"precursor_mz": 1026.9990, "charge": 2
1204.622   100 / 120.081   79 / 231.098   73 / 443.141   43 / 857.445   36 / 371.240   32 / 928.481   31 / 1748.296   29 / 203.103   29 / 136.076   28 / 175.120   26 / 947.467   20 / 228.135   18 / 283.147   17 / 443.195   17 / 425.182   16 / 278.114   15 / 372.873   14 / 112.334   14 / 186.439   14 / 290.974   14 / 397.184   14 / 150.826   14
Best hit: TEFDENIYLAHYWPVR - 90%
Formula: C97H133N23O27 | Calculated monoisotopic mass: 2051.9741 Da | Precursor error: +4.5 ppm | Matched intensity: 65% | Bonds covered: 6 of 15 | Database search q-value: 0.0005 | Source protein: V-type ATP synthase alpha chain (atpA, A0A0B7GUZ0) | Residues whose order the peaks leave open: T1-E2, F3-I7, Y8-L9, H11-W13, P14-V15
Identified fragments:
1204.622: y9
120.081: immonium F
231.098: b2
857.445: y6
371.240: y3
928.481: y7
203.103: a2
136.076: immonium Y
175.120: y1
228.135: int NI

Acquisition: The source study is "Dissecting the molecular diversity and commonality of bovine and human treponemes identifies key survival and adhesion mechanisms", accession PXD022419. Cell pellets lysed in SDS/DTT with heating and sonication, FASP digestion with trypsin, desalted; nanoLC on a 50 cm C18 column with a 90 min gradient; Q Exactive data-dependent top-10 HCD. For digestion, trypsin was used. Mass spectrometer used: Q Exactive.